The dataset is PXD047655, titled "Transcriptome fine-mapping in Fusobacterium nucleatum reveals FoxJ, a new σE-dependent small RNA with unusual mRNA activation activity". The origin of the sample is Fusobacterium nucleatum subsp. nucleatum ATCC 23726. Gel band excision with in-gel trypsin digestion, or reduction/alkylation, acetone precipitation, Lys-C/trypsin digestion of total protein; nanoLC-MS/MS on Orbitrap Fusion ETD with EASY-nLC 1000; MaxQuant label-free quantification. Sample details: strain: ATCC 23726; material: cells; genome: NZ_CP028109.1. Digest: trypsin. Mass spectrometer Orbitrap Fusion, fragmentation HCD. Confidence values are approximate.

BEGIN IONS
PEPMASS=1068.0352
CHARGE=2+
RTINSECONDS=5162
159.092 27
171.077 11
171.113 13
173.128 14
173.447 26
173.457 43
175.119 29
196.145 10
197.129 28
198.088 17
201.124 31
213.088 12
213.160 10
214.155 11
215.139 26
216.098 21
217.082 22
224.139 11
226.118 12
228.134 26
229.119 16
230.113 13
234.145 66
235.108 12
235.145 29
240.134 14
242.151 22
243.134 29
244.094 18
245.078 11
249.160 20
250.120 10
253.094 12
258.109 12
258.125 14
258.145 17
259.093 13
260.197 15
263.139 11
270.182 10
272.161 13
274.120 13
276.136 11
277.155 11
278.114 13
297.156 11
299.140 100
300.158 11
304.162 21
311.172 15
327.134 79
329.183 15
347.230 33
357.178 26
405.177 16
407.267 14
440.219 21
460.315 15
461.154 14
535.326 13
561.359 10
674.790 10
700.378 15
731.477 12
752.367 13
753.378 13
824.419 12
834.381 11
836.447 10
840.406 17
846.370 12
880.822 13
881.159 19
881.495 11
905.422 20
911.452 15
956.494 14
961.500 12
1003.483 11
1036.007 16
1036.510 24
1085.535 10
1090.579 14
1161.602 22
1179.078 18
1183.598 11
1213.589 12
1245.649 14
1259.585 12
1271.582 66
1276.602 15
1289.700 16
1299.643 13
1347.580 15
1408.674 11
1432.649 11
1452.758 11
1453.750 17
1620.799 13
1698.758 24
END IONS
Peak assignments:
- 234.145: y2 +SK
- 347.230: y3 +I
- 460.315: y4 +L
- 561.359: y5 +T
- 1161.602: y10
- 1289.700: y11 +K
- 1452.758: y12 +Y
- 327.134: b2 +YY
- 440.219: b3 +L
- 846.370: b6 +ENY
- 1347.580: b10
- 299.140: a2
- 311.172: int. INT-H2O
- 329.183: int. INT
- 357.178: int. LEN
- 1453.750: y12 13C
Proposed sequence: YYLENYKEEDINTLISK
Match confidence: secure, 99%
Other candidates: -
Modified residues: none; Elemental formula: C97H147N21O33; Calculated mass: 2134.0470 Da; Backbone bonds with an ion: 10 of 16; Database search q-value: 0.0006; Protein's organism: Fusobacterium nucleatum; Residues whose order the peaks leave open: E4-N5, E8-D10, I11-N12, S16-K17